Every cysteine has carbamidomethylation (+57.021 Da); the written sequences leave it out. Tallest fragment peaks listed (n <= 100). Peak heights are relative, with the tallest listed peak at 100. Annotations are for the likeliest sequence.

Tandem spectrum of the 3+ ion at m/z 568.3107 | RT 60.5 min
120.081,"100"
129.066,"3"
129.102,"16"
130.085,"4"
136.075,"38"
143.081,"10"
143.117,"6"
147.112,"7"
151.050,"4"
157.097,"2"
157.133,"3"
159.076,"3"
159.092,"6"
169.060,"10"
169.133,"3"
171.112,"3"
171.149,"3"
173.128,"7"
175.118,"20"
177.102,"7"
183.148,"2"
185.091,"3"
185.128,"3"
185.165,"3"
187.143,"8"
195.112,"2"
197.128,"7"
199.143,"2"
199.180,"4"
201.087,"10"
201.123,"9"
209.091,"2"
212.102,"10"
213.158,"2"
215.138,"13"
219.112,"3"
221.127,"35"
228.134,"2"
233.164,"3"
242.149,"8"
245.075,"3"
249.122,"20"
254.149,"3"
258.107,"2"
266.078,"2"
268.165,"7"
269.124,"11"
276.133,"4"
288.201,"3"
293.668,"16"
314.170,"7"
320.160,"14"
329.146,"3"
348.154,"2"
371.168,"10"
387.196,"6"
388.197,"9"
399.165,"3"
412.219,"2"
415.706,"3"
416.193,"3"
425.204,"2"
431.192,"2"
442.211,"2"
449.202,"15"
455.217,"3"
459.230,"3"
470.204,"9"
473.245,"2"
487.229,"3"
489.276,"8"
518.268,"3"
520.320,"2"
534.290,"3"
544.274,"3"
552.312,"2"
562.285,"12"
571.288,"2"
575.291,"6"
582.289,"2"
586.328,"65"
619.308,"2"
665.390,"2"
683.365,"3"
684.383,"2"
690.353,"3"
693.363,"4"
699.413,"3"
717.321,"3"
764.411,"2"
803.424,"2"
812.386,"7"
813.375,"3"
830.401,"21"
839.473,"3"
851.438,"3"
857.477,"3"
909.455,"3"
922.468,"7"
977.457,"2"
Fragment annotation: [(129.07, "b2"), (136.08, "imm Y"), (175.12, "y1"), (242.15, "b3"), (288.20, "y2"), (293.67, "y5++"), (314.17, "int EAL"), (329.15, "int QEA"), (412.22, "int LPSN"), (489.28, "y4"), (586.33, "y5"), (683.37, "b7"), (699.41, "y6"), (839.47, "y8-H2O"), (857.48, "y8")]
Top candidate: GALQEALYGTLPSNIR
Chance of being right: 0.99
Formula: C75H123N21O24 | Calculated mass: 1701.9050 Da | Matched intensity: 25% | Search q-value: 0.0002 | Source protein: FAD-binding domain-containing protein (PTTT1_LOCUS28407, A0A8J9SBA2) | Position in protein: 60-75 | Order not fixed by the main ion series: G1-A2, Q4-L7, G9-T10, S13-N14

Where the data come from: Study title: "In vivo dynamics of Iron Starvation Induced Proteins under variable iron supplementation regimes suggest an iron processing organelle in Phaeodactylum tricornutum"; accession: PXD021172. In terms of species, the sample is from Phaeodactylum tricornutum. Cleavage enzyme: trypsin. MS used: Q Exactive Plus.